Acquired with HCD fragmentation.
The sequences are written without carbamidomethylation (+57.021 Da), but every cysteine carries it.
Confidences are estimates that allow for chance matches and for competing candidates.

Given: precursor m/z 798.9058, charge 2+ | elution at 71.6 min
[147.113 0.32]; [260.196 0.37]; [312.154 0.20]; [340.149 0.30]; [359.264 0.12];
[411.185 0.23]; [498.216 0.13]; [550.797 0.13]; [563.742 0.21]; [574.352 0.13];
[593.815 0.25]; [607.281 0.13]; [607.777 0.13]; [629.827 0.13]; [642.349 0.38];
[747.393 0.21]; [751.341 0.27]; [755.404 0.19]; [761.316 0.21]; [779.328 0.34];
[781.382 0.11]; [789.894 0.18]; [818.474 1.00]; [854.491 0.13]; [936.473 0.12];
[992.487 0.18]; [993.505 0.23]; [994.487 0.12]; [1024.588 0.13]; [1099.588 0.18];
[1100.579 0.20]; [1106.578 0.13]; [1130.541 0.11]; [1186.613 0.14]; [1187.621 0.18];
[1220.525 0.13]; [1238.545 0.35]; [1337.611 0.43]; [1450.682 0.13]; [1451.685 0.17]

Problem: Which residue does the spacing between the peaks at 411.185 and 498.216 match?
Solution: Observed difference: 87.031. Matching residue: serine (S). Residue mass: 87.032.

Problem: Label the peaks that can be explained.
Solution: 147.113: y1 | 260.196: y2 | 312.154: a3 | 340.149: b3 | 359.264: y3 | 411.185: b4 | 498.216: b5 | 574.352: y5 | 593.815: y11 2+ | 761.316: b8-H2O | 779.328: b8 | 789.894: precursor-H2O 2+ | 818.474: y7 | 1099.588: y10 | 1186.613: y11 | 1187.621: y11 13C | 1220.525: b12-H2O | 1238.545: b12 | 1337.611: b13 | 1450.682: b14 | 1451.685: b14 13C

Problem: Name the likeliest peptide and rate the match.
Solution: [Gln->pyro-Glu]-QDIASGSHPFSQVLK
Probability correct: 99%

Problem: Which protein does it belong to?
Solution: NADH-ubiquinone oxidoreductase 75 kDa subunit, mitochondrial (NDUFS1, P28331), residues 453 to 467.